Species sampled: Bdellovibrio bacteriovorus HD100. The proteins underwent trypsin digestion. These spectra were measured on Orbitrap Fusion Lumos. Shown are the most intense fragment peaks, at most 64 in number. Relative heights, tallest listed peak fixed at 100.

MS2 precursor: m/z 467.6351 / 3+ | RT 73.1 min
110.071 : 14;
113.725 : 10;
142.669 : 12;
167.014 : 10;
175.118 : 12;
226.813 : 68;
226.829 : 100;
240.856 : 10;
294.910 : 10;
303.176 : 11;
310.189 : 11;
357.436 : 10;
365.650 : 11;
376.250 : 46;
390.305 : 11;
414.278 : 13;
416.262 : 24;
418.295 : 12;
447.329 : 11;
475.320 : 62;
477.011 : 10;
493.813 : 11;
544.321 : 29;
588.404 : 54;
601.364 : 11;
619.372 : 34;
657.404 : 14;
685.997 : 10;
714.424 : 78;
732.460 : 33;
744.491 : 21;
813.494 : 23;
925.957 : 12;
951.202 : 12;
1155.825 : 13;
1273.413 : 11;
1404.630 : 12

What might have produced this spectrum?
(+304.21)-AVLVGIQLQR - 0.99

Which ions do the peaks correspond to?
y1: 175.118
y2: 303.176
b1: 376.250
y3: 416.262
a2: 447.329
b2: 475.320
y4: 544.321
b3: 588.404
y5: 657.404
y6: 714.424
b5: 744.491
y7: 813.494

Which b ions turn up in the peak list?
b1, b2, b3 and b5.

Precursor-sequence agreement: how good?
The calculated m/z is 467.6351, so the error is -0.1 ppm.